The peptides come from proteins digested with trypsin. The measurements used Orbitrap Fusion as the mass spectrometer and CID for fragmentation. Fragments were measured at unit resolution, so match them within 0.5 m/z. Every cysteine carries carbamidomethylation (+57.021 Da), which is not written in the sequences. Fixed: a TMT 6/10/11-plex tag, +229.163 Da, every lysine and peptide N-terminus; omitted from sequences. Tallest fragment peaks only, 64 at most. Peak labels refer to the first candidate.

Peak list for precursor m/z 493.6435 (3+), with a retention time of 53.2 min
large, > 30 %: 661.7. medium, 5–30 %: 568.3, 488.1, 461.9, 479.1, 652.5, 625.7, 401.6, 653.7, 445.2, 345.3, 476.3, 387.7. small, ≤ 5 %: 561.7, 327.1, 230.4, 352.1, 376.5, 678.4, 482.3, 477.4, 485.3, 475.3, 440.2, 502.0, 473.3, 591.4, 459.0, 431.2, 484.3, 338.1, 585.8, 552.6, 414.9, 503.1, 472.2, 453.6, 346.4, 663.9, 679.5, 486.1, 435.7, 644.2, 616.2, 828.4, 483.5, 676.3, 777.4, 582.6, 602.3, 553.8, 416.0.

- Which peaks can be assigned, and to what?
  b(1) at 345.3, y(1) at 376.5, precursor-H2O 3+ at 488.1, b(5) 2+ at 502.0, b(6) 2+ at 552.6, y(6) 2+ at 568.3, y(3) at 591.4, y(4) at 678.4, y(4) isotope at 679.5

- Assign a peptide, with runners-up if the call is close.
  DKVSNTK [98%]